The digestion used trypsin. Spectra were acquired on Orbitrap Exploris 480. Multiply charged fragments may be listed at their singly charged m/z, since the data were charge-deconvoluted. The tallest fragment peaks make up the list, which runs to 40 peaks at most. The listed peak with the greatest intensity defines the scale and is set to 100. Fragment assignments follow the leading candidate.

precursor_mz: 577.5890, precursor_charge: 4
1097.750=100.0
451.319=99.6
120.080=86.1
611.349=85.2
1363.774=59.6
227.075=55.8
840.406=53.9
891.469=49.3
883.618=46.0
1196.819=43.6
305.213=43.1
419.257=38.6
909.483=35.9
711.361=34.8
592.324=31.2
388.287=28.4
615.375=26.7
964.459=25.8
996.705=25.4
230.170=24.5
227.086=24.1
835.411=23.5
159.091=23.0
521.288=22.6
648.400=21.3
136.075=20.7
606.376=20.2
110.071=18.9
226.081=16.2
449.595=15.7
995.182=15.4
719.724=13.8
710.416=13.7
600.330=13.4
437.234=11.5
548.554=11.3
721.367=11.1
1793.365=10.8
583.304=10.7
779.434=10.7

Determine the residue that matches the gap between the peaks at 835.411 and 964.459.
Delta = 129.048; match: glutamate (E) (residue mass 129.043).

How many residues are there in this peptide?
Residue count: 12.

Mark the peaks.
Imm-F: 120.080
intact tag: 305.213
y1: 451.319
b2: 521.288
b3: 592.324
b4: 721.367
b5: 835.411
y2: 883.618
b6: 964.459
y3: 996.705
y4: 1097.750
y5: 1196.819

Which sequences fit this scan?
[TMTpro]-TN[Deamidated]AENEFVTIK[TMTpro]K[TMTpro]
Assignment confidence: confident

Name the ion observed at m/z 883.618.
Assignment for m/z 883.618: y2, i.e. the last 2 residues (KK), charge 1+.

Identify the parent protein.
Keratin, type II cytoskeletal 1 (Krt1, Q6IMF3), residues 277 to 288 (not unique: other genes encoding it, 2).